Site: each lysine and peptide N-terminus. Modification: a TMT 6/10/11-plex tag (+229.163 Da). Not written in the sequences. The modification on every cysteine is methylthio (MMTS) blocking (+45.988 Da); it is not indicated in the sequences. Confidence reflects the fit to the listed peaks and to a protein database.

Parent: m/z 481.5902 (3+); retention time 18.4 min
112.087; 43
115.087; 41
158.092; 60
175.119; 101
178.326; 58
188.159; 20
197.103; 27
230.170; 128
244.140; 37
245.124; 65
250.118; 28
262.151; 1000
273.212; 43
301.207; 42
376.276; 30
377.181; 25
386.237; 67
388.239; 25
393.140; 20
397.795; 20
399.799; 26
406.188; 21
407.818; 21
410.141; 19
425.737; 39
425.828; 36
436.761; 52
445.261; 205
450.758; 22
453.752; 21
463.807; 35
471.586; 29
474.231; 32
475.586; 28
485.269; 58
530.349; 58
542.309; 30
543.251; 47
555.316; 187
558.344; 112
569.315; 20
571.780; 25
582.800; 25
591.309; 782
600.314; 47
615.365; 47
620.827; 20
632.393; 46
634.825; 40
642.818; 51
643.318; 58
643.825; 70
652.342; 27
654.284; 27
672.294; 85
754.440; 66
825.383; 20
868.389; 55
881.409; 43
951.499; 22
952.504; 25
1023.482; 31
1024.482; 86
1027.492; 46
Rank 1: ASGLGRES(-18.01)PDSR
Match confidence: fairly high
Mods: dehydration on S8
Calculated monoisotopic mass: 1441.7476 Da
Mass error: +0.8 ppm
From protein: Unconventional myosin-XVIIIa (Myo18a, A0A4Y5WWJ7)
Position in protein: 2143-2154
Species: Mus musculus
Neutral mass: 1441.749 Da
Interpreted peaks: 112.087 is Imm-R-NH3, 158.092 is y1-NH3, 175.119 is y1, 230.170 is whole tag, 244.140 is y2-H2O, 245.124 is y2-NH3, 262.151 is y2, 273.212 is a1, 301.207 is b1, 377.181 is y3, 386.237 is b6++, 388.239 is b2, 406.188 is y7-NH3++, 445.261 is b3, 450.758 is b7++, 474.231 is y4, 475.586 is prec-H2O+++, 485.269 is b8++, 530.349 is a4, 543.251 is y5, 558.344 is b4, 571.780 is y11++, 582.800 is b10-NH3++, 591.309 is b10++, 615.365 is b5, 634.825 is b11++, 654.284 is y6-H2O, 672.294 is y6, 754.440 is b6-NH3, 868.389 is y8-NH3, 952.504 is b8-NH3

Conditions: Sample source (organism): Mus musculus. Sample details: strain: C57BL/6J; material: quadriceps muscle; extract: TiO2 phosphopeptide enrichment (acetyl-lysine flow-through); sex: male; mixed groups: young, aged, aged + Corylin, pooled reference. Digest: trypsin. Tandem mass spectra were obtained on Orbitrap Fusion Lumos.